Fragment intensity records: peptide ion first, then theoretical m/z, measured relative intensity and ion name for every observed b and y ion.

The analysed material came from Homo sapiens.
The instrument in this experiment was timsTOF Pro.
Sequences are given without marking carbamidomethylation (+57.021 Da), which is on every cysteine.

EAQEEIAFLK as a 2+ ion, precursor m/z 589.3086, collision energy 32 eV
407.265 767 y3
458.188 509 b4
478.302 658 y4
587.231 541 b5
591.386 999 y5
700.315 509 b6
720.429 451 y6
849.472 354 y7
977.530 354 y8
1048.567 561 y9

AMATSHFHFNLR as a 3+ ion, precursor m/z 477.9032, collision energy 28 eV
402.246 286 y3
485.754 460 y7 2+
529.270 528 y8 2+
549.314 494 y4
579.794 427 y9 2+
615.312 825 y10 2+
686.373 937 y5
833.442 999 y6
970.501 326 y7
1057.533 270 y8

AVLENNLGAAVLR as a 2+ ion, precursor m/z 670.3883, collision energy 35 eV
284.197 443 b3
288.203 432 y2
387.271 234 y3
413.239 549 b4
458.309 300 y4
529.346 355 y5
586.367 999 y6
641.325 212 b6
699.451 589 y7
754.409 187 b7
813.494 201 y8
882.468 285 b9
927.537 333 y9
1056.580 424 y10
1169.664 113 y11

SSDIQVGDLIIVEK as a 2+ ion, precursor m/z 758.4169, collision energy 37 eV
290.098 659 b3
375.224 749 y3
403.182 506 b4
488.308 603 y4
531.241 62 b5
687.331 375 b7
714.476 513 y6
802.358 590 b8
829.503 389 y7
886.524 999 y8
985.593 881 y9
1113.651 749 y10

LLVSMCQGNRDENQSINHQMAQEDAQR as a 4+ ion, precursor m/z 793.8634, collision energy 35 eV
152.092 57 y2 2+
227.175 544 b2
326.244 373 b3
374.215 569 y3
413.276 266 b4
489.242 790 y4
607.273 999 y10 2+
618.284 316 y5
664.294 967 y11 2+
746.343 689 y6
817.380 525 y7
828.381 803 y14 2+
885.403 715 y15 2+
948.420 948 y8
1076.479 158 y9
1213.538 430 y10
1655.755 424 y14

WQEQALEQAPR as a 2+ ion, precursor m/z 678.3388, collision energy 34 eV
343.209 999 y3
600.310 621 y5
713.394 663 y6
784.431 76 y7
885.410 76 b7
912.490 411 y8
1041.532 529 y9

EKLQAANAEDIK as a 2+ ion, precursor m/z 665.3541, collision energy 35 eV
375.224 435 y3
575.304 480 y5
755.405 359 b7
760.384 487 y7
831.421 371 y8
959.479 384 y9
1070.511 653 b10
1072.563 999 y10

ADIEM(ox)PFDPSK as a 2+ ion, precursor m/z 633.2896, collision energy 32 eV
300.155 844 b3
331.198 293 y3
576.233 388 b5
690.346 879 y6
820.355 999 b7
837.381 637 y7
966.424 698 y8

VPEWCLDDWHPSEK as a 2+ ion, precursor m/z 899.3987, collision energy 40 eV
363.187 282 y3
460.240 637 y4
597.299 822 y5
672.281 72 b5
783.378 669 y6
898.405 226 y7
900.392 999 b7
1013.432 733 y8
1126.516 354 y9
1338.557 185 b10